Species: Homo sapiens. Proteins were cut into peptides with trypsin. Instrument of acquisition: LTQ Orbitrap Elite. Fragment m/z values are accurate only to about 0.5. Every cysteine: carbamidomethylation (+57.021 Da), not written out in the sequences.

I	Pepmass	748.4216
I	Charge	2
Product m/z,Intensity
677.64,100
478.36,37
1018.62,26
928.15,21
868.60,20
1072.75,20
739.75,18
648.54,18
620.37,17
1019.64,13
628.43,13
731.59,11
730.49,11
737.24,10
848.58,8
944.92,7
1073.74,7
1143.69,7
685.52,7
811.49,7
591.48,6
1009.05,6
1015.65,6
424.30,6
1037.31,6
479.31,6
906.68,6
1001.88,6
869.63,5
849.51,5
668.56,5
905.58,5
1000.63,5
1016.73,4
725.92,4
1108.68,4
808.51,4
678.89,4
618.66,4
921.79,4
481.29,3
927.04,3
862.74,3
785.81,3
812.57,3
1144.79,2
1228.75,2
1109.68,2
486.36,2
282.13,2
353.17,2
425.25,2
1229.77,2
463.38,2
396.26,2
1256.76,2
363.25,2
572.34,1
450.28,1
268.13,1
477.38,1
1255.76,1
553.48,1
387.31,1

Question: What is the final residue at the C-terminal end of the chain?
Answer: Arginine, R.

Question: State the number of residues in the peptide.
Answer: Length: 15 residues.

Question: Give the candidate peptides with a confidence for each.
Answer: {"AAPLAGFGYGLPISR[+6.0201]": 0.99}

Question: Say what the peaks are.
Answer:
  677.64 y13^2
  478.36 y4
  1018.62 b11
  868.60 y8
  1072.75 y10
  739.75 precursor-H2O^2
  648.54 y6
  1019.64 b11+i
  628.43 b7
  848.58 b9
  1073.74 y10+i
  1143.69 y11
  685.52 b8
  811.49 y7
  591.48 y5
  1015.65 y9
  424.30 b5
  479.31 y4+i
  869.63 y8+i
  849.51 b9+i
  905.58 b10
  1000.63 b11-H2O
  1016.73 y9+i
  481.29 b6
  812.57 y7+i
  1144.79 y11+i
  1228.75 b13
  425.25 b5+i
  1229.77 b13+i
  463.38 b6-H2O

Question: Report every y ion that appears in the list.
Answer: y4, y5, y6, y7, y8, y9, y10, y11 and y13.

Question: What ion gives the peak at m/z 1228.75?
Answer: m/z 1228.75 is assigned as b13, that is, the first 13 residues (AAPLAGFGYGLPI), charge 1+.

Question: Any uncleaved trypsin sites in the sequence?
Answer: Count: 0.

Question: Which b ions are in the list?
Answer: b5, b6, b7, b8, b9, b10, b11 and b13.